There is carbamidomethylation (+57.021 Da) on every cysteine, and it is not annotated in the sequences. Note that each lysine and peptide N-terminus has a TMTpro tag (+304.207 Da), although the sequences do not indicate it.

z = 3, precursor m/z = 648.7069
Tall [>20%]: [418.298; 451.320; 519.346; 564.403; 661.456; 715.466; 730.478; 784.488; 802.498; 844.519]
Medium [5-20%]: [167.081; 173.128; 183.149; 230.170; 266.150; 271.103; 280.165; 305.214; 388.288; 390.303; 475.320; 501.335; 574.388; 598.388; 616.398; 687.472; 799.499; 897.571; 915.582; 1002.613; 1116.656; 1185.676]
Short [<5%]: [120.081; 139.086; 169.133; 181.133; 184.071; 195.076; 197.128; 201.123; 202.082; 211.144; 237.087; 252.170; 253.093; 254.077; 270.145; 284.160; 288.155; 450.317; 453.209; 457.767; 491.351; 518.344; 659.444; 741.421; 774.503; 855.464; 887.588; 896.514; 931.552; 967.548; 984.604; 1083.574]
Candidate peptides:
#1 LTPVSLSNS[+79.9663]PIK 99%
PTMs: phosphorylation on S9 | Precursor mass error: -0.1 ppm | Intensity explained: 85% | Bond coverage: 11 of 11 | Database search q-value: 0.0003 | Taxon: Mus musculus | Order not fixed by the main ion series: none
Peaks accounted for:
| m/z | ion |
|---|---|
| 169.133 | internal PV-CO |
| 173.128 | internal SL-CO |
| 183.149 | internal PI-CO |
| 184.071 | internal SN-H2O |
| 197.128 | internal PV |
| 201.123 | internal SL |
| 202.082 | internal SN |
| 211.144 | internal PI |
| 266.150 | internal PVS-H2O |
| 270.145 | internal SLS-H2O |
| 284.160 | internal PVS |
| 288.155 | internal SLS |
| 305.214 | cleaved tag |
| 390.303 | a1 |
| 418.298 | b1 |
| 451.320 | y1 |
| 491.351 | a2 |
| 501.335 | b2-H2O |
| 519.346 | b2 |
| 564.403 | y2 |
| 598.388 | b3-H2O |
| 616.398 | b3 |
| 661.456 | y3 |
| 687.472 | a4 |
| 715.466 | b4 |
| 730.478 | y4-H3PO4 |
| 774.503 | a5 |
| 784.488 | b5-H2O |
| 802.498 | b5 |
| 844.519 | y5-H3PO4 |
| 887.588 | a6 |
| 897.571 | b6-H2O |
| 915.582 | b6 |
| 931.552 | y6-H3PO4 |
| 984.604 | b7-H2O |
| 1002.613 | b7 |
| 1116.656 | b8 |
| 1185.676 | b9-H3PO4 |

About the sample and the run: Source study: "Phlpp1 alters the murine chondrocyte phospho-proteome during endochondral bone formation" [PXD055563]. The analysed material came from Mus musculus. Sample conditions: material: chondrocytes; extract: phosphopeptide enriched (Fe-NTA); fraction: 12. The digest was prepared with trypsin. Instrument of acquisition: Orbitrap Fusion Lumos.